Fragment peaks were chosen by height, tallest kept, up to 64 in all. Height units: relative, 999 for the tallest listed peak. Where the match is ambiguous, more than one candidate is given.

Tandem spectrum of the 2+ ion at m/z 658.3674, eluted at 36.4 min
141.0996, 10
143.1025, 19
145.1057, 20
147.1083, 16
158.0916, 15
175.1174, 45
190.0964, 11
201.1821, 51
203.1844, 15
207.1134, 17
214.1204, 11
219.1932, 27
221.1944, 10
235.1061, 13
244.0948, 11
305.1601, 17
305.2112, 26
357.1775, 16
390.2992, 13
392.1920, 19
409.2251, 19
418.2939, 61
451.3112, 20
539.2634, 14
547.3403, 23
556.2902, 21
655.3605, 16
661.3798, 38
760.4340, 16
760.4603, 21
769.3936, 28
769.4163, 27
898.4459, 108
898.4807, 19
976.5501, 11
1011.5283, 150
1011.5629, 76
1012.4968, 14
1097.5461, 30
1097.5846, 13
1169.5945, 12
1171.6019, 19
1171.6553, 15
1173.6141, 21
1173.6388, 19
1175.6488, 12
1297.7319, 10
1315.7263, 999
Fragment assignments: 175.1174: y(1); 409.2251: y(3); 556.2902: y(4); 655.3605: y(5); 769.3936: y(6); 898.4459: y(7); 418.2939: b(1); 547.3403: b(2); 661.3798: b(3); 760.4603: b(4); 158.0916: y(1)-NH3; 305.1601: y(2)-NH3; 392.1920: y(3)-NH3; 539.2634: y(4)-NH3; 976.5501: b(6)-H2O; 390.2992: a(1); 1315.7263: parent; 305.2112: whole tag
Match: (itraq8)-IENVFSFR
Posterior probability: 99%
Runners-up: none in contention
Modifications: an iTRAQ 8-plex tag on the N-terminus
Molecular formula: C54[13C]7H94N15[15N]O16
Theoretical neutral mass: 1314.7239 Da
Explained intensity: 68%
Backbone bonds with an ion: 6 of 7
Measured neutral mass: 1314.720 Da

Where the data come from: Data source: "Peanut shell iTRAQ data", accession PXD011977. The sample under study is from Arachis hypogaea. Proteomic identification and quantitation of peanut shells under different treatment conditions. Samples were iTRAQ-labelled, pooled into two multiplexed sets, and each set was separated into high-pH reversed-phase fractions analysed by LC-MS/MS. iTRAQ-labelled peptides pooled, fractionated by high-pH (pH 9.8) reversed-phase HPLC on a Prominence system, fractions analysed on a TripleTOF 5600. Experimental condition: run type: fraction series; material: shell; extract: high-pH reversed-phase peptide fraction; itraq channels: mixed treatment conditions. Enzyme used for proteolysis: trypsin. The experiment used TripleTOF 5600 as its mass spectrometer.